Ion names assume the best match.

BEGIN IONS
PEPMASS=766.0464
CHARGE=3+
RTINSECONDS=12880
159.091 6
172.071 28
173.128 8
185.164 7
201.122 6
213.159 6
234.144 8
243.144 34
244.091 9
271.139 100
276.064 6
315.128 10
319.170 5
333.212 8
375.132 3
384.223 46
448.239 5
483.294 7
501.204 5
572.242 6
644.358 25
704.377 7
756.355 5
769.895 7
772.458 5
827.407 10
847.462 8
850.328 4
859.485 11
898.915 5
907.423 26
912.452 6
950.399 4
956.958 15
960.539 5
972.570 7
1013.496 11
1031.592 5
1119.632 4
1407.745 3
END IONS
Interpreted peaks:
| m/z | ion |
|---|---|
| 172.071 | b2+ |
| 173.128 | internal LS-CO |
| 185.164 | internal VL-CO |
| 201.122 | internal LS |
| 213.159 | internal VL |
| 234.144 | y2+ |
| 243.144 | a3+ |
| 271.139 | b3+ |
| 276.064 | internal C[Carbamidomethyl]D |
| 333.212 | y3+ |
| 375.132 | internal VC[Carbamidomethyl]D |
| 384.223 | b4+ |
| 448.239 | y4+ |
| 483.294 | b5+ |
| 644.358 | y6+ |
| 704.377 | y13++ |
| 769.895 | y14++ |
| 772.458 | y7+ |
| 827.407 | y15++ |
| 859.485 | y8+ |
| 898.915 | y16-NH3++ |
| 907.423 | y16++ |
| 956.958 | y17++ |
| 972.570 | y9+ |
| 1013.496 | y18++ |
| 1119.632 | y10+ |
| 1407.745 | y13+ |
Call: [Carbamyl]-GAVLVC[Carbamidomethyl]DMSSNFLSKPVDVSK (prob. 0.99)
Mods: carbamylation on the N-terminus and carbamidomethylation on C6
Calculated mass: 2295.1239 Da
Mass error: -2.8 ppm
Organism: Homo sapiens

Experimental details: The origin of the sample is Homo sapiens. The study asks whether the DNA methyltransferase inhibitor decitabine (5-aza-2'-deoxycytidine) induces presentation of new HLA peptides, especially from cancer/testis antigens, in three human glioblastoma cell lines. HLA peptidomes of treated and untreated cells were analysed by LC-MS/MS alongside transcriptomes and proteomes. The sample: material: glioblastoma cell line cells. Fragmentation: HCD.